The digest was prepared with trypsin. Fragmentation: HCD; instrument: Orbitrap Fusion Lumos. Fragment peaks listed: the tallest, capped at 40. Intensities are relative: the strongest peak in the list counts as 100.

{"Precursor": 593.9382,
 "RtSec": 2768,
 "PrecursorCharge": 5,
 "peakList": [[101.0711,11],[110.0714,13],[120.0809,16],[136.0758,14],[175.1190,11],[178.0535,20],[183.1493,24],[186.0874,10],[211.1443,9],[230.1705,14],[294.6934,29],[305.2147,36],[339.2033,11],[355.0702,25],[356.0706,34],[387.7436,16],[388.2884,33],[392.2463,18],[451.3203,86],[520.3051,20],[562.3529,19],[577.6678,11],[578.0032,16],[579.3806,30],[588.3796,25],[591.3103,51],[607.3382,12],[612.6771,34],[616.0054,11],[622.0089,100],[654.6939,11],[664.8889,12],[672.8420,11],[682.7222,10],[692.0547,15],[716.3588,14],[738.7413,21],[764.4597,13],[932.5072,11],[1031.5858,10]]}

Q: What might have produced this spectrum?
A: [TMTpro]-VRVDEYDYSK[TMTpro]PIQGQQK[TMTpro] [very high, 99%]

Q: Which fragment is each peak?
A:
- 451.32: y1
- 579.38: y2
- 764.46: y4
- 387.74: b4²⁺
- 591.31: b7²⁺
- 672.84: b8²⁺
- 716.36: b9²⁺
- 932.51: b10²⁺
- 622.01: b10³⁺
- 692.05: b12³⁺
- 562.35: y2-NH3
- 183.15: internal PI-CO
- 186.09: internal QG
- 211.14: internal PI
- 339.20: internal PIQ
- 101.07: Imm-Q
- 136.08: Imm-Y
- 305.21: whole tag

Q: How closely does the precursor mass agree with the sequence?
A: The error is +1.9 ppm, given a calculated m/z of 593.9371.

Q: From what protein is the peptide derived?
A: Succinate dehydrogenase [ubiquinone] flavoprotein subunit, mitochondrial (Sdha, Q8K2B3), residues 599 to 615.

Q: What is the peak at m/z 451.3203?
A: m/z: 451.3203 | Ion: y1 | Description: the last residue (K), charge 1+